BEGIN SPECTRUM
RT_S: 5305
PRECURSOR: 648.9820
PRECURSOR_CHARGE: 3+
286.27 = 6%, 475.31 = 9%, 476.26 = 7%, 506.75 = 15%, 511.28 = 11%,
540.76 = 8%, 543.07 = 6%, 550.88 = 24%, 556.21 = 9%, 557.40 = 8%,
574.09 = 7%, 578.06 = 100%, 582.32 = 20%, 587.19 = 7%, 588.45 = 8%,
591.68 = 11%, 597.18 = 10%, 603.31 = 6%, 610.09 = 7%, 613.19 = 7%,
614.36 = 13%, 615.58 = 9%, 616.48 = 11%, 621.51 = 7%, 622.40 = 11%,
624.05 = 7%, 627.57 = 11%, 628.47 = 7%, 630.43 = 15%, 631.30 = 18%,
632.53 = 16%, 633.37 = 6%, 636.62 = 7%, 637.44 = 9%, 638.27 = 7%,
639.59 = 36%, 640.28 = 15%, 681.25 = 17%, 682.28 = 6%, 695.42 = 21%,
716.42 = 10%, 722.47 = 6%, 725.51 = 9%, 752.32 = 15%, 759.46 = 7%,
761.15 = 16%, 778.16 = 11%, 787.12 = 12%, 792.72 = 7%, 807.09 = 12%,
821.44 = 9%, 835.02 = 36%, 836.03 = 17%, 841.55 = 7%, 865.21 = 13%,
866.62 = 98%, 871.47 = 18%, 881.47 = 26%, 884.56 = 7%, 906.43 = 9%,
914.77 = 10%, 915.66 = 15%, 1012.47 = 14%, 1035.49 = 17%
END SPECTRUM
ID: QHDISAEEGLIANAYEGK, highly likely
PTMs: none | Calculated monoisotopic mass: 1943.9225 Da | Precursor mass error: +0.9 ppm | Explained intensity: 15% | Bond coverage: 7 of 17 | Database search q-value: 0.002 | Precursor neutral mass: 1943.924 Da
Annotated peaks: y6 at 681.25, y7 at 752.32, y8 at 865.21, y10 at 1035.49, b10++ at 540.76, b11++ at 597.18, b14++ at 725.51, b15++ at 807.09, b16++ at 871.47, b9-H2O++ at 475.31, b14-H2O++ at 716.42, y6 M+1 at 682.28

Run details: Source organism: Magallana gigas. Experimental condition: material: gill mitochondria; extract: phosphoprotein-enriched mitochondrial proteins. The protease here was trypsin. Peptides were fragmented with CID. Fragment m/z values are accurate only to about 0.5.